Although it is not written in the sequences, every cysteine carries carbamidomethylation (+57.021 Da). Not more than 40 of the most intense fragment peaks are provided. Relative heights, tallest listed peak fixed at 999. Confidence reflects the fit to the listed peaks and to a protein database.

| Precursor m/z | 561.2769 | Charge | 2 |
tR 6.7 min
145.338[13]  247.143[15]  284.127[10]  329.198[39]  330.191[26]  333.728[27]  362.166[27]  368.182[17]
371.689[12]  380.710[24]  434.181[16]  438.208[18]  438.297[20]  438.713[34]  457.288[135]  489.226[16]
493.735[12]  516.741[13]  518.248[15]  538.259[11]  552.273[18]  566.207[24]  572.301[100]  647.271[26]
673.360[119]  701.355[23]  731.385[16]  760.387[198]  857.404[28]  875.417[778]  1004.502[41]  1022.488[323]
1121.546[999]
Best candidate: VFDSTDKPGR
Confidence: near certain
Lower-ranked matches: none found
Modifications: none; Elemental formula: C48H76N14O17; Calculated mass: 1120.5513 Da; Error: -10.7 ppm; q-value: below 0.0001; Protein: peptidylprolyl isomerase (PDIGIT_LOCUS5392, A0A9W4UAI2); Protein positions: 60-69; Observed mass: 1120.539 Da
Labelled peaks: precursor+ = 1121.546, y8+ = 875.417, y9+ = 1022.488, y7+ = 760.387, y4+ = 457.288, y6+ = 673.360, y3+ = 329.198, y8-H2O+ = 857.404, b3+ = 362.166, b6-H2O+ = 647.271, y8++ = 438.208, precursor-H2O++ = 552.273, b2+ = 247.143, y7-H2O++ = 371.689

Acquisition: Species: Periconia digitata. Experimental condition: strain: Y3 (CNCM I-4278); material: mycelium. Proteolytic enzyme: trypsin. Which instrument? timsTOF Pro.